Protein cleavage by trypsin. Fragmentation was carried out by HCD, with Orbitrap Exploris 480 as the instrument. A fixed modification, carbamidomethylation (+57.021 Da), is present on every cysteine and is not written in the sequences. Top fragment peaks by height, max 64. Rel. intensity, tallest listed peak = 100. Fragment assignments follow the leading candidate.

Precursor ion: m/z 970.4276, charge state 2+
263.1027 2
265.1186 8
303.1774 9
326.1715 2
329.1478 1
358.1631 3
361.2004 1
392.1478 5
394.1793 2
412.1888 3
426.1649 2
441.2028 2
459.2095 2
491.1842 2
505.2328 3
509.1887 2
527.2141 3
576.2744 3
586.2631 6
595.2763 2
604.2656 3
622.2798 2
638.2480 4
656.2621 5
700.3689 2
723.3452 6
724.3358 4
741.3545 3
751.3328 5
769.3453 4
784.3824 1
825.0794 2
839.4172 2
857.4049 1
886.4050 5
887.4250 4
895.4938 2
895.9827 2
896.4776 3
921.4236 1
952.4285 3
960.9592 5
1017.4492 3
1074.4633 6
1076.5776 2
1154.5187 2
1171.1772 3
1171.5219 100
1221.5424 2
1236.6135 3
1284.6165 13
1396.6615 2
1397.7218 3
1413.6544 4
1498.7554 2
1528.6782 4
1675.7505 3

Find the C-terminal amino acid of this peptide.
Arginine (R)

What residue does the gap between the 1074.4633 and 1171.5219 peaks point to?
Difference 97.0586, in line with proline (P) (residue mass 97.0528).

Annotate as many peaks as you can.
  303.1774 y3
  576.2744 y6
  723.3452 y7
  886.4050 y8
  1017.4492 y9
  1074.4633 y10
  1171.5219 y11
  586.2631 y11 2+
  1284.6165 y12
  1413.6544 y13
  1528.6782 y14
  1675.7505 y15
  265.1186 b2
  412.1888 b3
  527.2141 b4
  656.2621 b5
  769.3453 b6
  394.1793 b3-H2O
  638.2480 b5-H2O
  751.3328 b6-H2O
  263.1027 internal FN[Deamidated]
  358.1631 internal N[Deamidated]EL
  392.1478 internal FN[Deamidated]E
  426.1649 internal YFN[Deamidated]
  505.2328 internal FN[Deamidated]EL

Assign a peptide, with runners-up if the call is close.
TYFN[Deamidated]ELPGMYFTGDGAR, probability 99%

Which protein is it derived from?
Acetyl-coenzyme A synthetase (acsA, Q1D984), residues 500 to 516.